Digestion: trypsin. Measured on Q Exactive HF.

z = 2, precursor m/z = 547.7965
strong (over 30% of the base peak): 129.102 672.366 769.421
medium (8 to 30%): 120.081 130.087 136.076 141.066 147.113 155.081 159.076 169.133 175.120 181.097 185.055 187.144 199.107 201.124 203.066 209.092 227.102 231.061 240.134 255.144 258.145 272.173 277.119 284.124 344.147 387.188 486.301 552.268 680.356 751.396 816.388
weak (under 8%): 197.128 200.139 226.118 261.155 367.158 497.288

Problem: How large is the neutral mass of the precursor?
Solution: Result 1093.578 Da; calc: (m/z − 1.00728) × 2.

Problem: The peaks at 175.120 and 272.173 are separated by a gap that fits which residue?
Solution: Here the gap is 97.053, a match for proline (P) with its residue mass of 97.053.

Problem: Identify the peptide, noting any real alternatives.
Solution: EPVPGETIPR [almost certain, 99%]

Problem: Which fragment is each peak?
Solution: 175.120 is y1 | 199.107 is a2 | 209.092 is b2-H2O | 227.102 is b2 | 255.144 is y2-NH3 | 272.173 is y2 | 284.124 is PGE internal | 486.301 is y4 | 672.366 is y6 | 769.421 is y7

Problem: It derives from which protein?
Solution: Long-chain fatty acid-CoA ligase (Aud_000970, A0A8E0QH47, Aspergillus udagawae), residues 26 to 35 (other genes whose proteins hold it: 6).

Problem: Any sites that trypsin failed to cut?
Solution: Count: 0.

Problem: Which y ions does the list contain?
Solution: y1, y2, y4, y6 and y7.